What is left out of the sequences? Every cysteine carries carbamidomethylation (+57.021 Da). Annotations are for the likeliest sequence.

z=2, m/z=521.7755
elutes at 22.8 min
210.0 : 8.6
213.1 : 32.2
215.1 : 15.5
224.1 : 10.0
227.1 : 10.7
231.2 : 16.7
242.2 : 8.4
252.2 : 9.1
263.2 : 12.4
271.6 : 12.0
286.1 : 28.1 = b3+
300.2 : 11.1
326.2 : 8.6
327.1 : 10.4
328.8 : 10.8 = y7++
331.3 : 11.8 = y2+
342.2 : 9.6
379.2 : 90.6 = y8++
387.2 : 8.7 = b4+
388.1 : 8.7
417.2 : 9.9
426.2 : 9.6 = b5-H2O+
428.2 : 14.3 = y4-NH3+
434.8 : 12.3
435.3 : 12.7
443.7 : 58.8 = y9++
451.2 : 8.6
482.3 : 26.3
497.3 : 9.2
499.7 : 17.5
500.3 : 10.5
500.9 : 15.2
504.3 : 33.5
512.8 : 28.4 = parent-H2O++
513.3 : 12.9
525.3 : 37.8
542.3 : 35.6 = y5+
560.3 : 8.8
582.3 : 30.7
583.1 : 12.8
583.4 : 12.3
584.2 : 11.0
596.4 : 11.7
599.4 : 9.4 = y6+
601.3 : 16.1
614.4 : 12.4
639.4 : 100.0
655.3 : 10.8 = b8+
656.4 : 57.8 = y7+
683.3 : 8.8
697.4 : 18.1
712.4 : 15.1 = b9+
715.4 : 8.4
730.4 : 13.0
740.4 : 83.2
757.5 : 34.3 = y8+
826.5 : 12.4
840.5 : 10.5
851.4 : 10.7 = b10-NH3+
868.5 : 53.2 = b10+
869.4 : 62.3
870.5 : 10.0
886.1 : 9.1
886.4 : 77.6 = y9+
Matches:
1) GVETGGPGGRR	confident, 99%
PTMs: none | Elemental formula: C41H71N17O15 | Calculated monoisotopic mass: 1041.5316 Da | Error: +4.7 ppm | Backbone bonds with an ion: 8 of 10 | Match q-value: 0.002 | Protein: Dual specificity tyrosine-phosphorylation-regulated kinase 1A (DYRK1A, Q13627) | Protein positions: 428-438 | Protein's organism: Homo sapiens | Observed mass: 1041.536 Da | Cleavage: one end was not made by the enzyme | Residues the ladder does not order: G1-V2, P7-G8

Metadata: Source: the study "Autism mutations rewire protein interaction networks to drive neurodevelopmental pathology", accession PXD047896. The sample originates from Homo sapiens. Experimental condition: method: Orbitrap Fusion Lumos, label-free. Enzymatic digestion was performed using trypsin. The technique used to fragment the peptides was HCD. Fragment m/z values are accurate only to about 0.5.